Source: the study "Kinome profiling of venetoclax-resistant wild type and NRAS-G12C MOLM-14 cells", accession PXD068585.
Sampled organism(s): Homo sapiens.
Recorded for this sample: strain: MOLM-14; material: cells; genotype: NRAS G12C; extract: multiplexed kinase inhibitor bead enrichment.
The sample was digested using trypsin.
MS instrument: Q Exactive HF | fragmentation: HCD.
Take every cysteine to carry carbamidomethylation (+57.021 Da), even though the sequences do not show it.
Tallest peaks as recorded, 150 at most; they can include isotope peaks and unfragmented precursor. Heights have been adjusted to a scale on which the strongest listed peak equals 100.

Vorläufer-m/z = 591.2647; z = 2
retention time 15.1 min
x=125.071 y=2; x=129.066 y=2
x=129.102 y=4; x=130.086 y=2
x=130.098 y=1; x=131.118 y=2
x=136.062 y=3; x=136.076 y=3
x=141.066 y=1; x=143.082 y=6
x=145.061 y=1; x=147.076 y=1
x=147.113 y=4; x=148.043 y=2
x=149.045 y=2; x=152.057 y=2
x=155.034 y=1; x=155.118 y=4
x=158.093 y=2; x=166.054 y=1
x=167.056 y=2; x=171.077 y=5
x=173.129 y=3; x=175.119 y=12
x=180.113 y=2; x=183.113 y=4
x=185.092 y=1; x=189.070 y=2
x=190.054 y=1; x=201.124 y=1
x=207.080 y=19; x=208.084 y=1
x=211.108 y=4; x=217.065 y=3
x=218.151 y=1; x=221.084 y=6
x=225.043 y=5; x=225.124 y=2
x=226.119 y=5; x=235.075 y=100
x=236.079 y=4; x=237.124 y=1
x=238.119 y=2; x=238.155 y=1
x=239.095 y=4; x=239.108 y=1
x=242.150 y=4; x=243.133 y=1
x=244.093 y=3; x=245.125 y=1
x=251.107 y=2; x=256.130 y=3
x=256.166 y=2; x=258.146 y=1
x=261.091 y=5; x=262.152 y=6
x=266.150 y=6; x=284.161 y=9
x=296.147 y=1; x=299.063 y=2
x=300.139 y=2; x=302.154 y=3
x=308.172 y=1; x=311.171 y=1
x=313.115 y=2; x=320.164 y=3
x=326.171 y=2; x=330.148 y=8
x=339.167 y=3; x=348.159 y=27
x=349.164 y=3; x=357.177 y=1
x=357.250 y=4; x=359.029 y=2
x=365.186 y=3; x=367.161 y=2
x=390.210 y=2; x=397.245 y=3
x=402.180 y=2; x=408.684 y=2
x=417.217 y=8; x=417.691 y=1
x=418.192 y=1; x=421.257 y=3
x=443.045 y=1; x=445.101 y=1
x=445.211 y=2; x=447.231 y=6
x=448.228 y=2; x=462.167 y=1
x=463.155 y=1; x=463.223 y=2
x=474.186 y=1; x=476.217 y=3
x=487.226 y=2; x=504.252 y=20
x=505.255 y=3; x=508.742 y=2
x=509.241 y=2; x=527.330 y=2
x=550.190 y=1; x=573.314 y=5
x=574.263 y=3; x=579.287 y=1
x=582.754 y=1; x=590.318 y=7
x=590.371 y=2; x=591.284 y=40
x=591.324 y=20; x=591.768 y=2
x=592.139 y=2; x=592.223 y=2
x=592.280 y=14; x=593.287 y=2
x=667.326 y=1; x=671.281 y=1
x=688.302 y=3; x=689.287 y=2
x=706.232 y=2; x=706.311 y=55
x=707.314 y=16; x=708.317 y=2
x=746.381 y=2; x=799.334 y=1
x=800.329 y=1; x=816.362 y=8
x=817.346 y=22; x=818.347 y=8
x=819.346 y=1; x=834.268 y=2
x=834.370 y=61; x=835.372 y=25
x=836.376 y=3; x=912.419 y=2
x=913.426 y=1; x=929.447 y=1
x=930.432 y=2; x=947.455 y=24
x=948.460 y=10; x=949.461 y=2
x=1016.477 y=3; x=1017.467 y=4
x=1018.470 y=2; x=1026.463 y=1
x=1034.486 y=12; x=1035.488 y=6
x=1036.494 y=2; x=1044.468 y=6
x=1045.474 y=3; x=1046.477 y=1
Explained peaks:
  175.119 y1
  262.152 y2
  390.210 y3
  447.231 y4
  504.252 y5
  296.147 y6^2
  706.311 y7
  834.370 y8
  417.691 y8^2
  947.455 y9
  1034.486 y10
  235.075 b2
  348.159 b3
  476.217 b4
  158.093 y1-NH3
  245.125 y2-NH3
  487.226 y5-NH3
  574.263 y6-NH3
  688.302 y7-H2O
  689.287 y7-NH3
  816.362 y8-H2O
  817.346 y8-NH3
  408.684 y8-H2O^2
  929.447 y9-H2O
  930.432 y9-NH3
  1016.477 y10-H2O
  1017.467 y10-NH3
  508.742 y10-H2O^2
  171.077 b2-CH4SO
  217.065 b2-H2O
  284.161 b3-CH4SO
  330.148 b3-H2O
  207.080 a2
  320.164 a3
  582.754 parent-NH3^2
  145.061 SG internal
  173.129 SL-CO internal
  183.113 SL-H2O internal
  201.124 SL internal
  242.150 LQ internal
  244.093 QD internal
  357.177 LQD internal
  208.084 a2 iso1
  236.079 b2 iso1
  349.164 b3 iso1
  418.192 y8^2 iso1
  505.255 y5 iso1
  707.314 y7 iso1
  708.317 y7 iso2
  818.347 y8-NH3 iso1
  819.346 y8-NH3 iso2
  835.372 y8 iso1
  836.376 y8 iso2
  948.460 y9 iso1
  949.461 y9 iso2
  1018.470 y10-NH3 iso1
  1035.488 y10 iso1
  1036.494 y10 iso2
Best hit: M[+15.9949]SLQDSGGQSR
P(correct): 0.99
Molecular formula: C44H76N16O20S
Error: +0.5 ppm
Matched intensity: 65%
Bond coverage: 10 of 10
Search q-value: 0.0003
Source protein: Tyrosine-protein kinase Fes/Fps (FES, P07332)
Organism: Homo sapiens
Precursor neutral mass: 1180.515 Da
Cleavage: one end was not made by the enzyme